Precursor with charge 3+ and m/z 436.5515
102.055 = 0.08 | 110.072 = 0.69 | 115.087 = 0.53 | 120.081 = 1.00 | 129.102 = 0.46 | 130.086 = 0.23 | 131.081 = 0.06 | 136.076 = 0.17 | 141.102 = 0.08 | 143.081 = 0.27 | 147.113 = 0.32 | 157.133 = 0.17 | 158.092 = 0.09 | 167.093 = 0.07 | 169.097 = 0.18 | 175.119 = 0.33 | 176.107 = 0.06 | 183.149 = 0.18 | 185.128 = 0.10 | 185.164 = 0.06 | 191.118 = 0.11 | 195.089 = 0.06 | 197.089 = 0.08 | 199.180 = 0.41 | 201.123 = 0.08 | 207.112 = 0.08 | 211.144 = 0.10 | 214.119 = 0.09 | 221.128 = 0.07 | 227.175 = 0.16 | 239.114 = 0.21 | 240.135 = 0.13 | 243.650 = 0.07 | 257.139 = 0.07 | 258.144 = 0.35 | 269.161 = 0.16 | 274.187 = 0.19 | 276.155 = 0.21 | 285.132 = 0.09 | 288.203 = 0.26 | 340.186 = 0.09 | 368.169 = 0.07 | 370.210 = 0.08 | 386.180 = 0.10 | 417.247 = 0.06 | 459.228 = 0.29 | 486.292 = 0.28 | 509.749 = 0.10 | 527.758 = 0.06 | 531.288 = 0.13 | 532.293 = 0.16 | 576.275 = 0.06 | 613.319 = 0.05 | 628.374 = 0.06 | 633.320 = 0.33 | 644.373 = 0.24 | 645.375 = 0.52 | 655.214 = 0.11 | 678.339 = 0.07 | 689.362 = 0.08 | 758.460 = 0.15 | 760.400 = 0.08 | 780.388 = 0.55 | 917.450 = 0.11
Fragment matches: 175.119 [y1 +R] | 288.203 [y2 +L] | 417.247 [y3 +E] | 633.320 [y5 +SE] | 780.388 [y6 +F] | 917.450 [y7 +H] | 459.228 [y7++] | 509.749 [y8++ +T] | 143.081 [b2 +AA] | 158.092 [y1-NH3] | 115.087 [a2] | 368.169 [int(FTH-H2O)] | 386.180 [int(FTH)] | 102.055 [immonium E] | 110.072 [immonium H] | 120.081 [immonium F]
Candidate sequences:
- AAFTHFSEELR 99%
Modified residues: none
Calculated mass: 1306.6306 Da
Mass error: +1.6 ppm
Bond coverage: 8 of 10
Protein's organism: Drosophila melanogaster
Measured neutral mass: 1306.633 Da
Residues whose order the peaks leave open: S7-E8

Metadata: This one is from Drosophila melanogaster. The sample was digested using trypsin. Mass spectrometer: Q Exactive. Fragmentation method: HCD.